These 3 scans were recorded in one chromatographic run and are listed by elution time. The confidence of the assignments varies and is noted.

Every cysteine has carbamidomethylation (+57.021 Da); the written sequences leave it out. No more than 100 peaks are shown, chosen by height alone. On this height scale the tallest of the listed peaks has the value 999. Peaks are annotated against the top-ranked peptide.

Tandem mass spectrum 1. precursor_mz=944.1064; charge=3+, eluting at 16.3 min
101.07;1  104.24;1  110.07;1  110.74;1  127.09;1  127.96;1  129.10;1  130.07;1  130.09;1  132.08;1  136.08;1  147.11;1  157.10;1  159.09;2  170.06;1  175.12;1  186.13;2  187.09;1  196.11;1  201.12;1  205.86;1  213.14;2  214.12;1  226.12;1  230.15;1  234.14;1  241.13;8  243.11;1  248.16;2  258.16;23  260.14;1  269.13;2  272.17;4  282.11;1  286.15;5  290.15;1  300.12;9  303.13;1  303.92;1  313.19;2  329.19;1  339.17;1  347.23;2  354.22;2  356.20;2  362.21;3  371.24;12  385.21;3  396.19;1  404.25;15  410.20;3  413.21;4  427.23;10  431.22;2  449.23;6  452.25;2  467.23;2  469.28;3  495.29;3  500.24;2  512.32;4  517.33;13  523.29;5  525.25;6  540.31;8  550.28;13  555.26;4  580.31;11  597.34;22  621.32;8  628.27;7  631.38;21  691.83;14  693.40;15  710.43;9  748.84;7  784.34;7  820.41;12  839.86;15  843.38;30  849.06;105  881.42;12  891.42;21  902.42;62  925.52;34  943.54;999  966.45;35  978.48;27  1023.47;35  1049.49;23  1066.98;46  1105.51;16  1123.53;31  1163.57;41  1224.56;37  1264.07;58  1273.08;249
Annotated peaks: no assignments
Candidates: unassigned

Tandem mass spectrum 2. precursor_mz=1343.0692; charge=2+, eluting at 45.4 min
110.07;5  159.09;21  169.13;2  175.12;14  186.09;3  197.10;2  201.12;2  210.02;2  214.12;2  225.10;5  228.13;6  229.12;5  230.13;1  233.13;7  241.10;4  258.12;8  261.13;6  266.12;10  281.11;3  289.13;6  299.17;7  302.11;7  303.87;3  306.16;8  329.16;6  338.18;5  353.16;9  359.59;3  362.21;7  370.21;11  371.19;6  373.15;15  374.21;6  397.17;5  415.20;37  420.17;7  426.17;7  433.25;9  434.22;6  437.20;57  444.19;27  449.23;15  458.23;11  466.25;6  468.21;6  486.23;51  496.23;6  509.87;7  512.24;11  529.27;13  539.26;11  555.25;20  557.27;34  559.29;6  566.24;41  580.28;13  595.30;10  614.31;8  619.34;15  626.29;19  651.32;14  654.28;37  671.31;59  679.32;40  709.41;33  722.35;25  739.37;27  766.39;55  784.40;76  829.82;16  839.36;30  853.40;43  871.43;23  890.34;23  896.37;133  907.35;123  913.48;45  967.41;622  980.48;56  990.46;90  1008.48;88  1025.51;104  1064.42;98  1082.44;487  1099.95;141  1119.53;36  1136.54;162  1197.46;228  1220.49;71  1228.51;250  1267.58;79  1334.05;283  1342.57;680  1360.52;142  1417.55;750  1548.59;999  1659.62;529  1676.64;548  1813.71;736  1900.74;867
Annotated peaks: 175.12 -> y1+ +R | 306.16 -> y2+ +M | 437.20 -> y3+ +M | 566.24 -> y4+ +E | 679.32 -> y5+ +I | 839.36 -> y6+ +C | 896.37 -> y7+ +G | 967.41 -> y8+ +A | 1082.44 -> y9+ +D | 1197.46 -> y10+ +D | 1360.52 -> y11+ +Y | 1417.55 -> y12+ +G | 1548.59 -> y13+ +M | 1676.64 -> y14+ +Q | 1813.71 -> y15+ +H | 907.35 -> y15++ | 1900.74 -> y16+ +S | 1064.42 -> y18++ +NL | 1099.95 -> y19++ +A | 1228.51 -> y21++ +WA | 229.12 -> b2+ +LD | 415.20 -> b3+ +W | 486.23 -> b4+ +A | 557.27 -> b5+ +A | 671.31 -> b6+ +N | 784.40 -> b7+ +L | 871.43 -> b8+ +S | 1008.48 -> b9+ +H | 1136.54 -> b10+ +Q | 1267.58 -> b11+ +M | 289.13 -> y2-NH3+ | 420.17 -> y3-NH3+ | 1659.62 -> y14-NH3+ | 829.82 -> y14-H2O++ | 539.26 -> b5-H2O+ | 654.28 -> b6-NH3+ | 766.39 -> b7-H2O+ | 853.40 -> b8-H2O+ | 990.46 -> b9-H2O+ | 201.12 -> a2+ | 1334.05 -> parent-NH3++ | 1342.57 -> parent++ | 186.09 -> internal-AN | 197.10 -> internal-SH-CO | 225.10 -> internal-SH | 228.13 -> internal-NL | 230.13 -> internal-WA-CO | 258.12 -> internal-WA | 266.12 -> internal-HQ | 299.17 -> internal-ANL | 302.11 -> internal-DW | 329.16 -> internal-WAA | 338.18 -> internal-LSH | 353.16 -> internal-SHQ | 370.21 -> internal-AANL | 373.15 -> internal-DWA | 444.19 -> internal-DWAA | 110.07 -> H immonium | 159.09 -> W immonium
Candidates:
1. LDWAANLSHQMGYDDAGCIEMMR selected as M+1, probability 0.99
Share of listed intensity explained: 93%
Bond coverage: 21 of 22

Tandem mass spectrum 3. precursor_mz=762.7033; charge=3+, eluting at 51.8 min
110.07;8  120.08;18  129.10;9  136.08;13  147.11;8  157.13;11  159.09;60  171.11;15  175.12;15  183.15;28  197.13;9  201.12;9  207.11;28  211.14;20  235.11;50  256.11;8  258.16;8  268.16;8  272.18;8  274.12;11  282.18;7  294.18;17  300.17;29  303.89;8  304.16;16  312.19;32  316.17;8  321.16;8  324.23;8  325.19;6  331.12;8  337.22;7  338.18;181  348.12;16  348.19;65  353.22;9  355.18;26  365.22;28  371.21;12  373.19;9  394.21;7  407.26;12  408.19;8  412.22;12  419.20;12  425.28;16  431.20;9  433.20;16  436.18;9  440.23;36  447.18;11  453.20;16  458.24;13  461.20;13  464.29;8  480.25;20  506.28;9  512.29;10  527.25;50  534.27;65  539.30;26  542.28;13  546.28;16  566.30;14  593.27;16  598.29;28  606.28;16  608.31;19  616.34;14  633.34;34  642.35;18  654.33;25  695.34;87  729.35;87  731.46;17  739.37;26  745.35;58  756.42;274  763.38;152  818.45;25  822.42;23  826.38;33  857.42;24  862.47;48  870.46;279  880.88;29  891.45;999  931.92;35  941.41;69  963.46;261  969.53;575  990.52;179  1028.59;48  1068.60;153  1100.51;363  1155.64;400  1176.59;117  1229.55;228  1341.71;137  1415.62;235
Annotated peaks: no assignments
Candidates: unknown

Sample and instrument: Species of origin: Polytomella sp. SAG 198.80. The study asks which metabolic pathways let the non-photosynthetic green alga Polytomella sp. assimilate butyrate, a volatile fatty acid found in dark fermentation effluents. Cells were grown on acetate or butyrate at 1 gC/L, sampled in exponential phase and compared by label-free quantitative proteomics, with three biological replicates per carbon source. Sample details: strain: SAG 198.80; material: cells; medium: HBP medium with butyrate (1 gC/L); time: exponential growth phase. Proteins were cut into peptides with trypsin. The mass spectrometer used for acquisition was Q Exactive HF.